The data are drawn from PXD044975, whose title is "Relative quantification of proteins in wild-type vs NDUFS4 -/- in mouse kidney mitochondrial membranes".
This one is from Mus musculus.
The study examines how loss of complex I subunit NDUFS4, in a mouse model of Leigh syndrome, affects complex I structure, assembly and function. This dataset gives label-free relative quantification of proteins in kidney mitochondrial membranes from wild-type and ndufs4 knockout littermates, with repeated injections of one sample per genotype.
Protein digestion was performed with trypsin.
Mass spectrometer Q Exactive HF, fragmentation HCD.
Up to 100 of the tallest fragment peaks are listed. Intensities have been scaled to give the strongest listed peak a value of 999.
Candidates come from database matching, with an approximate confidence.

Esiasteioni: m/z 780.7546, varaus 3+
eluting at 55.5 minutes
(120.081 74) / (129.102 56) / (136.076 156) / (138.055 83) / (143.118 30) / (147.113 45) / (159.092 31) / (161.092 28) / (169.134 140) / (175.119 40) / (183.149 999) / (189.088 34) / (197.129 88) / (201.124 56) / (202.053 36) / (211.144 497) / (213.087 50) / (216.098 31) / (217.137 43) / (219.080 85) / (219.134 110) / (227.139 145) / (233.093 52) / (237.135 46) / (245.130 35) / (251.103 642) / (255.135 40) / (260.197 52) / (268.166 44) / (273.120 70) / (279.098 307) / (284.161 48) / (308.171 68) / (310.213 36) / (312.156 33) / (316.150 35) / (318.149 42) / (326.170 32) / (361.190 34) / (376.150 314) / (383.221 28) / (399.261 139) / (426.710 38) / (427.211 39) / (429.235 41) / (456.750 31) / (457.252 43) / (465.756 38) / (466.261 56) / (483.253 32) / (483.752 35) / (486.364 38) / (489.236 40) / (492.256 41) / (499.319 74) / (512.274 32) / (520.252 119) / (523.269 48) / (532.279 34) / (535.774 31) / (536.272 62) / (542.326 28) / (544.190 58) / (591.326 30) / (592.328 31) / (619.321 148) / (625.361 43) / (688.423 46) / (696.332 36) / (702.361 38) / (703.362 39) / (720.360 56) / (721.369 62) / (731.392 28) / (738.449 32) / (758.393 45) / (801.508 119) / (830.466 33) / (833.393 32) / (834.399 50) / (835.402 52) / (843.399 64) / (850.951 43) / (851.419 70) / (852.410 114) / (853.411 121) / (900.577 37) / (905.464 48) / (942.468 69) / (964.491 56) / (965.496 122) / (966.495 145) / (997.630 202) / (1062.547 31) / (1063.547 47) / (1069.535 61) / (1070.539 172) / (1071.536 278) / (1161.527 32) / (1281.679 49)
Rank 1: STIQEHFVEGSQPVLSDLLLK
P(correct): 90%
Modified residues: none | Specificity: one end was not made by the enzyme
Fragment matches:
* 120.081 = F immonium
* 129.102 = y1-H2O
* 147.113 = y1
* 161.092 = a2
* 189.088 = b2
* 260.197 = y2
* 284.161 = b3-H2O
* 486.364 = y4
* 499.319 = y9^2+
* 688.423 = y6
* 696.332 = b6
* 801.508 = y7
* 843.399 = b7
* 900.577 = y8
* 942.468 = b8
* 997.630 = y9